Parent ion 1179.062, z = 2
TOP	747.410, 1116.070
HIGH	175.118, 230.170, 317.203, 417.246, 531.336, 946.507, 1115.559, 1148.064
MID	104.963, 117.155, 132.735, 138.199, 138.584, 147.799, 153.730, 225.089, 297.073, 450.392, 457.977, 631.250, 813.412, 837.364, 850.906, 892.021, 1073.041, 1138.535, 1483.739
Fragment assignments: 175.118 [y1]; 230.170 [whole tag]; 317.203 [b1]; 417.246 [y3]; 531.336 [b3]; 747.410 [b5]; 946.507 [b7]
Sequences that fit:
  (+229.16)-STLTDAQLGNADM(+15.99)EM(+15.99)TLER | 90%
Modifications: a TMT 6/10/11-plex tag on the N-terminus, oxidation on M13 and oxidation on M15; Monoisotopic mass: 2356.1089 Da; Explained intensity: 34%; Order not shown by the fragments: T2-L3, T4-D5, A6-Q7, L8-T16, L17-E18

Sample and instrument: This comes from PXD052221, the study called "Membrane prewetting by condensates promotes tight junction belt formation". The sample is from Canis lupus familiaris. Sample conditions: strain: MDCK-II. The protease used was trypsin. The mass spectrometer was Orbitrap Fusion Lumos.